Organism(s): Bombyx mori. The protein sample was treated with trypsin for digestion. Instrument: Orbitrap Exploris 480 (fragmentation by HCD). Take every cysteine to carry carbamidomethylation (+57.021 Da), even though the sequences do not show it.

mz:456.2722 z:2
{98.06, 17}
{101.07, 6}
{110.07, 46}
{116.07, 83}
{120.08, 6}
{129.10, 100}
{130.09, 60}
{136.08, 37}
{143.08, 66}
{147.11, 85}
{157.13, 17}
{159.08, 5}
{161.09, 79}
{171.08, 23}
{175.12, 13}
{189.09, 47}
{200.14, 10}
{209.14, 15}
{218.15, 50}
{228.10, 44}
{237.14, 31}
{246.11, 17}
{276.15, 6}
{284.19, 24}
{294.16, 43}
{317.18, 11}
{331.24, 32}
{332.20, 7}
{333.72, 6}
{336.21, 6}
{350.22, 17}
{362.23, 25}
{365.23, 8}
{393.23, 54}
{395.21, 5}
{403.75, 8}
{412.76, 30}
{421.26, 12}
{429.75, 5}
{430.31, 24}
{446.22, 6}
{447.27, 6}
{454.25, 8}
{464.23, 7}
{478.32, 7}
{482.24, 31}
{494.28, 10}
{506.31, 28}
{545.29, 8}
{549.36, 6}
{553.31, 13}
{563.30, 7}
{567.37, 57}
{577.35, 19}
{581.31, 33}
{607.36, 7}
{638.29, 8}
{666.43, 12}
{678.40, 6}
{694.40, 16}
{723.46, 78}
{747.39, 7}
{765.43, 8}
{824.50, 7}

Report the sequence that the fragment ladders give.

For precursor m/z 456.2722 and charge 2+: neutral mass 910.530 Da.

The y-ion series, read from the C-terminus, with a start of 19.018 (water plus a proton):
y1 147.11: +128.09 = K
y2 218.15: +71.04 = A
y3 331.24: +113.09 = L/I
y4 430.31: +99.07 = V
y5 567.37: +137.06 = H
y6 666.43: +99.06 = V
y7 723.46: +57.03 = G
y8 824.50: +101.04 = T
From the last y ion to the intact peptide (MH+): 87.04 = S

The b series is read from the N-terminus and starts from a proton (1.007):
b2 189.09: +188.08 = perhaps S + T (order unknown)
b3 246.11: +57.02 = G
b5 482.24: +236.13 = perhaps H + V (order unknown)
b6 581.31: +99.07 = V
b7 694.40: +113.09 = L/I
b8 765.43: +71.03 = A
Subtracting water and the last b ion from MH+: 128.10 = K

The peptide STGVHVIAK is the match, with a theoretical mass of 910.524 Da. Caveat: nothing in these steps tells L from I.

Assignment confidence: secure, 99%
Marked peaks:
| m/z | ion |
|---|---|
| 147.11 | y1 |
| 218.15 | y2 |
| 331.24 | y3 |
| 430.31 | y4 |
| 567.37 | y5 |
| 284.19 | y5++ |
| 666.43 | y6 |
| 333.72 | y6++ |
| 723.46 | y7 |
| 362.23 | y7++ |
| 824.50 | y8 |
| 412.76 | y8++ |
| 189.09 | b2 |
| 246.11 | b3 |
| 482.24 | b5 |
| 581.31 | b6 |
| 694.40 | b7 |
| 765.43 | b8 |
| 129.10 | y1-H2O |
| 130.09 | y1-NH3 |
| 200.14 | y2-H2O |
| 403.75 | y8-H2O++ |
| 171.08 | b2-H2O |
| 228.10 | b3-H2O |
| 464.23 | b5-H2O |
| 563.30 | b6-H2O |
| 161.09 | a2 |
| 454.25 | a5 |
| 553.31 | a6 |
| 447.27 | precursor-H2O++ |
| 159.08 | int(TG) |
| 209.14 | int(VH-CO) |
| 237.14 | int(VH) |
| 294.16 | int(GVH) |
| 336.21 | int(VHV) |
| 350.22 | int(HVI) |
| 393.23 | int(GVHV) |
| 395.21 | int(TGVH) |
| 421.26 | int(HVIA) |
| 110.07 | imm H |